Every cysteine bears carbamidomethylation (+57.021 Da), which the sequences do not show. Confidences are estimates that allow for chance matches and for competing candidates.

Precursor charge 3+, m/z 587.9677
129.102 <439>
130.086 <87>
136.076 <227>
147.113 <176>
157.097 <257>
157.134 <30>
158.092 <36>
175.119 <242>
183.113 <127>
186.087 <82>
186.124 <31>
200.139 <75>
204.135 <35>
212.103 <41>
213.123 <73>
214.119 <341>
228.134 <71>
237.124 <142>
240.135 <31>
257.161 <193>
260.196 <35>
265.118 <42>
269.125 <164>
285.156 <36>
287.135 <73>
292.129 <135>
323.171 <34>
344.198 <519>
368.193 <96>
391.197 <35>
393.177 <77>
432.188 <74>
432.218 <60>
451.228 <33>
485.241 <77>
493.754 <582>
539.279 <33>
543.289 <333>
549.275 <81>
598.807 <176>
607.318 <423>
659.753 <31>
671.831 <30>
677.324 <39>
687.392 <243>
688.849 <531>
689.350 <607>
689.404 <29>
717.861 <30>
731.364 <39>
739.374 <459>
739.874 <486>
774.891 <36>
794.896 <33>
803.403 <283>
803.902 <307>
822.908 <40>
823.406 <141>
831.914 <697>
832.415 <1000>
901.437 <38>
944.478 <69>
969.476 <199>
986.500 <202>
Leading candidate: VGGATYQVPSDVRQER
Match confidence: 99%
PTMs: none | Calculated monoisotopic mass: 1760.8806 Da | Error: +0.4 ppm | Intensity explained: 88% | Backbone bonds with an ion: 11 of 15 | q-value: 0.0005 | Order taken from the database: P9-D11, V12-R13, Q14-E15
Marked peaks:
129.102 <439> = a2+
130.086 <87> = unassigned
136.076 <227> = Y immonium
147.113 <176> = unassigned
157.097 <257> = b2+
157.134 <30> = unassigned
158.092 <36> = y1-NH3+
175.119 <242> = y1+
183.113 <127> = unassigned
186.087 <82> = internal GGA
186.124 <31> = a3+
200.139 <75> = internal QV-CO
204.135 <35> = unassigned
212.103 <41> = unassigned
213.123 <73> = unassigned
214.119 <341> = b3+
228.134 <71> = internal QV
237.124 <142> = internal TY-CO
240.135 <31> = unassigned
257.161 <193> = a4+
260.196 <35> = unassigned
265.118 <42> = internal TY
269.125 <164> = unassigned
285.156 <36> = b4+
287.135 <73> = y2-NH3+
292.129 <135> = internal YQ
323.171 <34> = unassigned
344.198 <519> = y5++
368.193 <96> = b5-H2O+
391.197 <35> = internal YQV
393.177 <77> = internal TYQ
432.188 <74> = unassigned
432.218 <60> = y3+
451.228 <33> = unassigned
485.241 <77> = y8-NH3++
493.754 <582> = y8++
539.279 <33> = unassigned
543.289 <333> = y9++
549.275 <81> = unassigned
598.807 <176> = y10-NH3++
607.318 <423> = y10++
659.753 <31> = unassigned
671.831 <30> = unassigned
677.324 <39> = b7+
687.392 <243> = y5+
688.849 <531> = y11++
689.350 <607> = y11++ isotope
689.404 <29> = unassigned
717.861 <30> = unassigned
731.364 <39> = unassigned
739.374 <459> = y12++
739.874 <486> = y12++ isotope
774.891 <36> = y13++
794.896 <33> = y14-NH3++
803.403 <283> = y14++
803.902 <307> = y14++ isotope
822.908 <40> = y15-H2O++
823.406 <141> = y15-NH3++
831.914 <697> = y15++
832.415 <1000> = y15++ isotope
901.437 <38> = unassigned
944.478 <69> = unassigned
969.476 <199> = y8-NH3+
986.500 <202> = y8+

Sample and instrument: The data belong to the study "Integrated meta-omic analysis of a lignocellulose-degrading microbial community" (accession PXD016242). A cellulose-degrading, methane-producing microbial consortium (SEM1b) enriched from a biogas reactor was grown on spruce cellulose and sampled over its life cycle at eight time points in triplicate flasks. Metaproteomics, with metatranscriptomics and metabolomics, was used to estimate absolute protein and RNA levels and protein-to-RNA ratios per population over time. The sample: organism: SEM1b microbial consortium (Ruminiclostridium thermocellum, Coprothermobacter proteolyticus, Methanothermobacter thermautotrophicus and others); material: cells from culture; medium: spruce cellulose medium; time: 13 h. Peptides were generated by digestion with trypsin. The mass spectrometer used was Q Exactive, with HCD as the fragmentation method.